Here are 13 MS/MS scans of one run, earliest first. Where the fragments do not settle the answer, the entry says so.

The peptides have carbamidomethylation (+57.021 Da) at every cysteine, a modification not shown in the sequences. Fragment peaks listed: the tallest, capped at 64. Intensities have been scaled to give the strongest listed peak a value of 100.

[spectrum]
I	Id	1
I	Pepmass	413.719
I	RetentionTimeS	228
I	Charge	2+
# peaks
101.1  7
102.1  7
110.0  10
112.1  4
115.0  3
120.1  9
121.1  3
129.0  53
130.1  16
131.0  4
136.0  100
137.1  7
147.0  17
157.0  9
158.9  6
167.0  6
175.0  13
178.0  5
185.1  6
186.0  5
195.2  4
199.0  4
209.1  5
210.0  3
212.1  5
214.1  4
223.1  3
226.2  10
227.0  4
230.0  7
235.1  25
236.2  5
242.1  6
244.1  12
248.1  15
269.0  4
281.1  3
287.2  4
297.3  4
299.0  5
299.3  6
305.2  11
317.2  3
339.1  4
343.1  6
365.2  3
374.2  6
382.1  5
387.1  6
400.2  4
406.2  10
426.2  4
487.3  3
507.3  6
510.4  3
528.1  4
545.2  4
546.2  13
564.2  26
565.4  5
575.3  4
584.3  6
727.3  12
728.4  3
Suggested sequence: VYGTTGTK - 0.99
Modifications: none
Theoretical neutral mass: 825.4232 Da
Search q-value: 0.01
Protein: Pre-mRNA 3'-end-processing factor FIP1 (FIP1L1, Q6UN15)
Stretches of unproven order: none
Identified fragments: 136.0: immonium Y, 129.0: y1-H2O, 564.2: y6, 235.1: a2, 147.0: y1, 248.1: y2, 546.2: y6-H2O, 727.3: y7, 305.2: y3, 406.2: y4, 507.3: y5, 287.2: y3-H2O, 728.4: y7 M+1

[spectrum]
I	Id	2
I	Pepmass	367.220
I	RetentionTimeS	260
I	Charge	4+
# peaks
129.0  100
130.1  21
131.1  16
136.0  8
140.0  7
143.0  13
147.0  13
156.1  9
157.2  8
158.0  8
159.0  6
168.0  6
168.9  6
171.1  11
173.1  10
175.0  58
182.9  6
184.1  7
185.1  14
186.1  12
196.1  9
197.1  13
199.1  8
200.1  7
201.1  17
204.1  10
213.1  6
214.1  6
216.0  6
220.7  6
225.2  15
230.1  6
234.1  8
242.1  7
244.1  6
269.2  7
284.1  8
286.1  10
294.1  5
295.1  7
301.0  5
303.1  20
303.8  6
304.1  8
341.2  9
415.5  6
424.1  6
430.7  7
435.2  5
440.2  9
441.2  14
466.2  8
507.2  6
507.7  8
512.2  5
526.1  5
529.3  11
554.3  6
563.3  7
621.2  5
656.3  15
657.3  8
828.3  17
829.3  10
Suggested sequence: unknown

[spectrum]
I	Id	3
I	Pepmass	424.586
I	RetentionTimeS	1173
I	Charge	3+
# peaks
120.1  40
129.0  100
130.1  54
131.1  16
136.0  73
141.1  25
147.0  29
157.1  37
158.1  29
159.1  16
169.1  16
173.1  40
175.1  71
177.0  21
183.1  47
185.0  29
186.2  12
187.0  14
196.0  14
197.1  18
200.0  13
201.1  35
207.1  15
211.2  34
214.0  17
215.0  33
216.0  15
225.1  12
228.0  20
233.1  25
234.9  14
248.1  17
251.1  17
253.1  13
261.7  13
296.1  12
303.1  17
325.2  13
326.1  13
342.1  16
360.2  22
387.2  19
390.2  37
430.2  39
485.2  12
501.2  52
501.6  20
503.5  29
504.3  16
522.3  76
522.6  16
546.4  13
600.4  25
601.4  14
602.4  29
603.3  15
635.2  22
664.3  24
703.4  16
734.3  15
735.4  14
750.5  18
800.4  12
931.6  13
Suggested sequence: LNLNNTVLSKR - 0.98
Modifications: none
Theoretical neutral mass: 1270.7357 Da
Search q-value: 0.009
Protein: Bifunctional glutamate/proline--tRNA ligase (EPRS1, P07814)
Stretches of unproven order: L1-N2
Identified fragments: 175.1: y1, 390.2: y3, 157.1: y1-H2O, 602.4: y5, 503.5: y4, 228.0: b2, 303.1: y2, 703.4: y6, 603.3: y5 M+1, 200.0: a2, 931.6: y8, 485.2: b9++ or y4-H2O

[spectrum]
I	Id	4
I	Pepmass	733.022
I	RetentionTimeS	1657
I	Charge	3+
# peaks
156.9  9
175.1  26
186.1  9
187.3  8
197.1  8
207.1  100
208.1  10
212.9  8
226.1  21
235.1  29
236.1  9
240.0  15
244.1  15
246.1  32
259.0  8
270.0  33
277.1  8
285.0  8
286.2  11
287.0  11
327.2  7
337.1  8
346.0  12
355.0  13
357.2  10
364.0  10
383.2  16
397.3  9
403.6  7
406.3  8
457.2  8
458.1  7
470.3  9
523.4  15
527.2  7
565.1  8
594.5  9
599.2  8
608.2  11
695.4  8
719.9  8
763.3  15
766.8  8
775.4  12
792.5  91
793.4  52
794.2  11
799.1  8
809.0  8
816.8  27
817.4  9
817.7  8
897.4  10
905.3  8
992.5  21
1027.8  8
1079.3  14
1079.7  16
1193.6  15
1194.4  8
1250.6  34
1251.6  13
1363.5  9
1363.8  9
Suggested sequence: SFENSPGDLGNSSLPTAGYKR - 0.99
Modifications: none
Theoretical neutral mass: 2196.0447 Da
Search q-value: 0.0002
Protein: Protein AF-10 (MLLT10, P55197)
Stretches of unproven order: S1-F2, E3-S5, P6-D8, N11-S12, S13-L14, T16-A17, G18-K20
Identified fragments: 207.1: a2, 792.5: y7, 793.4: y7 M+1, 1250.6: y12, 235.1: b2, 816.8: y16++, 175.1: y1, 992.5: y9, 1193.6: y11, 523.4: y4, 1251.6: y12 M+1, 775.4: y7-NH3, 286.2: y2-NH3, 1363.8: y13, 594.5: b12-H2O++ or y5, 695.4: y6, 565.1: b5

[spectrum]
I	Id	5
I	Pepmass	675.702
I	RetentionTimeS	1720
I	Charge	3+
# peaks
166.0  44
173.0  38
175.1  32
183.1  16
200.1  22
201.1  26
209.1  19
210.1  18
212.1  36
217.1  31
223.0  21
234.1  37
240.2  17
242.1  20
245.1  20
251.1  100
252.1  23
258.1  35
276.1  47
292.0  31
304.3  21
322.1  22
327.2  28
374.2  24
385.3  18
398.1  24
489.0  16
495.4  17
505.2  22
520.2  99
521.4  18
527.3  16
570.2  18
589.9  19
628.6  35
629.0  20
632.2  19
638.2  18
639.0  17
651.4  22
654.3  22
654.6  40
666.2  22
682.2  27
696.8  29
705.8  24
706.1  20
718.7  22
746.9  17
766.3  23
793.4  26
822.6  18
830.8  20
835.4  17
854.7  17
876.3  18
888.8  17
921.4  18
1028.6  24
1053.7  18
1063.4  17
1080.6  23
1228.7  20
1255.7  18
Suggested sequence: not identified

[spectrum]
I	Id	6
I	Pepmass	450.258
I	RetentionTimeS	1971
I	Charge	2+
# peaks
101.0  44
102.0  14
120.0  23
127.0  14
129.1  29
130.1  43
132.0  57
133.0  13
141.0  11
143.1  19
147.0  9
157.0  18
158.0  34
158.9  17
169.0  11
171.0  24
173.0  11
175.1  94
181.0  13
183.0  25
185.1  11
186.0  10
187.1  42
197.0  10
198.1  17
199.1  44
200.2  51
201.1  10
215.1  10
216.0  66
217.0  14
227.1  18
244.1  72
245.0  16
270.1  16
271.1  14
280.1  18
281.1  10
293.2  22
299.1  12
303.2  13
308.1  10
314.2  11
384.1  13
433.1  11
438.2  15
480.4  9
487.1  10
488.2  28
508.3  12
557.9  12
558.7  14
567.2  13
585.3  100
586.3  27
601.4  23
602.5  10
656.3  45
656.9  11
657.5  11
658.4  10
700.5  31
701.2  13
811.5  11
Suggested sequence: GWAPTVLR - 0.70 or other - 0.30
Identified fragments: 585.3: y5, 175.1: y1, 244.1: b2, 216.0: a2, 656.3: y6, 158.0: y1-NH3, 488.2: y4, 586.3: y5 M+1, 293.2: y5++

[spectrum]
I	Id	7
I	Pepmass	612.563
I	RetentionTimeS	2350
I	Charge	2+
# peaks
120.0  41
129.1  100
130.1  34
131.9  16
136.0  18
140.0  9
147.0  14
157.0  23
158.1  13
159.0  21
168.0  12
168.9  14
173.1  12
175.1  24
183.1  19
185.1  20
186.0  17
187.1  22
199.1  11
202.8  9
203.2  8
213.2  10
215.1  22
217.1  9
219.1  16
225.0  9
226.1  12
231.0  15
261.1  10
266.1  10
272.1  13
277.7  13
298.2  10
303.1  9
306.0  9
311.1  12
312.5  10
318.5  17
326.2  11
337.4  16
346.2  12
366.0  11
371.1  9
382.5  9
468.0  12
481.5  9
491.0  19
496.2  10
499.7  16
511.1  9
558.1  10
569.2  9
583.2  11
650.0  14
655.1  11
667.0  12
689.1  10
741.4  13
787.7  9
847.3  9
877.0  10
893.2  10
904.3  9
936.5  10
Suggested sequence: not identified

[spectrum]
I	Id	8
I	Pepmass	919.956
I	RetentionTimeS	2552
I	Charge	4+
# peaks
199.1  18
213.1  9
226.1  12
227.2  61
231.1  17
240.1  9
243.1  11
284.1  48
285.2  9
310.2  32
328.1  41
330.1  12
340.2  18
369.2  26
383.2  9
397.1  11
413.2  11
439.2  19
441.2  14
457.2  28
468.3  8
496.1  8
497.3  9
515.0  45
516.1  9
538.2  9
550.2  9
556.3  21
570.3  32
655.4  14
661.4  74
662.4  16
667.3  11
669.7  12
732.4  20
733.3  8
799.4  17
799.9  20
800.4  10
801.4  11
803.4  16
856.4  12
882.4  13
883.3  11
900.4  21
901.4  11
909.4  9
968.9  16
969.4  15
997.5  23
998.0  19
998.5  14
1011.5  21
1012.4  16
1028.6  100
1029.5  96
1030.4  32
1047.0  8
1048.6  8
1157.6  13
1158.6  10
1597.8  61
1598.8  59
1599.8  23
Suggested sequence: EKQQDATVEPETEVVGPELPDDLEPQAAPTSTKK - 0.90
Modifications: none
Theoretical neutral mass: 3675.8003 Da
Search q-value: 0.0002
Protein: DNA-directed RNA polymerase I subunit RPA34 (POLR1G, O15446)
Stretches of unproven order: E1-T7, E9-V14, P17-L19, P20-L23, P25-Q26, P29-K34
Identified fragments: 1028.6: y10, 661.4: y6, 1597.8: y15, 1598.8: y15 M+1, 515.0: y10++ or b9++, 369.2: b3-NH3, 997.5: y19++, 900.4: b8, 732.4: y7, 799.4: y15++, 968.9: y18++, 803.4: y8, 662.4: y6 M+1, 882.4: b8-H2O, 1157.6: y11, 801.4: b7, 901.4: b8 M+1, 1158.6: y11 M+1, 240.1: b2-H2O, 497.3: b4-NH3, 1047.0: y20++, 733.3: y7 M+1

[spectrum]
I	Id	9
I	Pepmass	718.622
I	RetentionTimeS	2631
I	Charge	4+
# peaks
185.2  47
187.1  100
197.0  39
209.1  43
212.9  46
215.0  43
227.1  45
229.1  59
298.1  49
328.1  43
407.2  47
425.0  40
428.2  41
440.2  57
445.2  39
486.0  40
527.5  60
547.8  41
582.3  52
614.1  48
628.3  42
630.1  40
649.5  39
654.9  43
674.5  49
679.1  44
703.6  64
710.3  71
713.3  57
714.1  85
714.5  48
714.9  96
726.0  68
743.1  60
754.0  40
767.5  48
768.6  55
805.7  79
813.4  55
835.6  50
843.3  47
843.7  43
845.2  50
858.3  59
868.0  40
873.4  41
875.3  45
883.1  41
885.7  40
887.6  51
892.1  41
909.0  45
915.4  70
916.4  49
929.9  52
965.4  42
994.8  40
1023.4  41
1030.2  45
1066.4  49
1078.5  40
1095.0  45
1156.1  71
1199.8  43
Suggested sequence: no confident match

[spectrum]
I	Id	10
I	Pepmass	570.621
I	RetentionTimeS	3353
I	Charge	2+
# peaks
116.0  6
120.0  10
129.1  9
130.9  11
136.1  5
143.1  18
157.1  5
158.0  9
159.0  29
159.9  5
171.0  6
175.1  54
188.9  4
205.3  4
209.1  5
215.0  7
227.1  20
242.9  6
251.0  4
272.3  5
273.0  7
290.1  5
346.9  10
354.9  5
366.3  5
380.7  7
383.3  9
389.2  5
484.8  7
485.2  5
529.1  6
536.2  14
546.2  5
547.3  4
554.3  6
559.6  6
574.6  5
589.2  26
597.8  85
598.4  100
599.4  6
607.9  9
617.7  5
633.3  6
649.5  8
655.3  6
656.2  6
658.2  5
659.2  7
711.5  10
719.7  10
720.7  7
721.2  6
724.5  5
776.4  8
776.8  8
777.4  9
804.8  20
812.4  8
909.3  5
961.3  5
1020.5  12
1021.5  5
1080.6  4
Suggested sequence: no peptide assigned

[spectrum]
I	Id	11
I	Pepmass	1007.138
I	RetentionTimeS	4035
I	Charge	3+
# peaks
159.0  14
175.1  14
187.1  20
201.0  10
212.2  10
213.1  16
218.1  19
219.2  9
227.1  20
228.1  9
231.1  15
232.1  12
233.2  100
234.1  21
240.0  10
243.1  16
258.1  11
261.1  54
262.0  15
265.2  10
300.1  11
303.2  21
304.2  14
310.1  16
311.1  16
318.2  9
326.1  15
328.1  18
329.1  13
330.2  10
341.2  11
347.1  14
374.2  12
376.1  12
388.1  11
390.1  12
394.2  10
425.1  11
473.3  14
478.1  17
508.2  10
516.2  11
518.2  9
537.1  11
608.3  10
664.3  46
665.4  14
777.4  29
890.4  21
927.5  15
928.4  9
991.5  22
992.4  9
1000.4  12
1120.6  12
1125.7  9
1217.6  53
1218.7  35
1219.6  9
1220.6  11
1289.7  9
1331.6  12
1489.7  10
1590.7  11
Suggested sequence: unassigned

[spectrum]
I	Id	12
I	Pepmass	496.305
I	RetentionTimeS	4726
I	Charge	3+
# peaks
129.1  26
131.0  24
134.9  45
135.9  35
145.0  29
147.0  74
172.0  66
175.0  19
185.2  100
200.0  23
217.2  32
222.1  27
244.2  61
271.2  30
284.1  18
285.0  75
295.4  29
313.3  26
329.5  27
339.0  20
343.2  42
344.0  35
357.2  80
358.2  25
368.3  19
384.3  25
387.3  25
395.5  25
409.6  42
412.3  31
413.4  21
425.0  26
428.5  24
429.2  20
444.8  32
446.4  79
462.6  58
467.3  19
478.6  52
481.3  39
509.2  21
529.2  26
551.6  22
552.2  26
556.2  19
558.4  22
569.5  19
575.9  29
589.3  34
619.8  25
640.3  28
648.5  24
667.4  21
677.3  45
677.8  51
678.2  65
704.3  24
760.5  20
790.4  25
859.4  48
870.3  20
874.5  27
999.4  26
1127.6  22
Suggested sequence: no peptide assigned

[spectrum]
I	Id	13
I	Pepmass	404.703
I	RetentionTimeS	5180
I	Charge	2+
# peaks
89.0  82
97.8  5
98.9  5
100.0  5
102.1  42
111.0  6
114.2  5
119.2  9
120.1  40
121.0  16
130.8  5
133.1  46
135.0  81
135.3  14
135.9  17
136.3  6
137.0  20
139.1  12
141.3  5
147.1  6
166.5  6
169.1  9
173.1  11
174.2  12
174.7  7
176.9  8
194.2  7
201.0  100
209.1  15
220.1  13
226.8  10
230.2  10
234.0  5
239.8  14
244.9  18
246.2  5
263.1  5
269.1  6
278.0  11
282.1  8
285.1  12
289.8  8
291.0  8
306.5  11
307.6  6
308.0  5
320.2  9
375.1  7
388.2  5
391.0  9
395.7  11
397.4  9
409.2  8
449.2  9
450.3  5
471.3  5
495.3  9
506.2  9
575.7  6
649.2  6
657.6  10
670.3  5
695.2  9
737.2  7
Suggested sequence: unknown

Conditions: The sample analysed here came from Homo sapiens. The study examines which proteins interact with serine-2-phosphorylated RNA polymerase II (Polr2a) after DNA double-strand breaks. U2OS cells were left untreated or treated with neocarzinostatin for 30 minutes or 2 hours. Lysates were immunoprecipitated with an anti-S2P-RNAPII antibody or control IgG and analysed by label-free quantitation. Cell lysis, immunoprecipitation with anti-S2P-RNAPII or IgG, on-bead digestion; EvoSep ONE LC coupled to Orbitrap Fusion Lumos with FAIMS Pro, label-free quantitation. Sample conditions: strain: U2OS; material: cell lysate immunoprecipitate; treatment: untreated control; antibody: control IgG; extract: immunoprecipitation, on-bead digestion. Protein cleavage by trypsin. MS instrument: Orbitrap Fusion Lumos | fragmentation: HCD. MS2 resolution: low (0.5 m/z tolerance).